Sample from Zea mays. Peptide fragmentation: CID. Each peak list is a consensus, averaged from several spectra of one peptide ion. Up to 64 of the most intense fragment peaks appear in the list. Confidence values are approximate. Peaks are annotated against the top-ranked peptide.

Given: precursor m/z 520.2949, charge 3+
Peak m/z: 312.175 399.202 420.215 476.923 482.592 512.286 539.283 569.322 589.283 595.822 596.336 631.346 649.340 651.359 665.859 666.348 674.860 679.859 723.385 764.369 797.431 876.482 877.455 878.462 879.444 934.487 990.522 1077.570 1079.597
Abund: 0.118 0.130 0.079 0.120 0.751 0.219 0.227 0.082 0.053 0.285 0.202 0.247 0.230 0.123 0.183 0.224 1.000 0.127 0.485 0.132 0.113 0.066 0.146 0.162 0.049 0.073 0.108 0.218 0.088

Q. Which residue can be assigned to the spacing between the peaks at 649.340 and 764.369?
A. Subtraction gives 115.029, which matches the residue mass of aspartate (D) (115.027).

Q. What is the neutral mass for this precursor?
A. 1557.863 Da, calculated as (m/z − 1.00728) × 3.

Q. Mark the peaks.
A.
312.175: y2+
399.202: y3+
512.286: y4+
649.340: y5+
764.369: y6+
877.455: y7+
990.522: y8+
1077.570: y9+
539.283: y9++
595.822: y10++
631.346: y11++
674.860: y12++
723.385: y13++
482.592: y13+++
569.322: b6+
665.859: y12-H2O++
666.348: y12-NH3++
878.462: y7+ iso1

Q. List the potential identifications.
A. {"LPSALSLLDHLSHR": "confident"}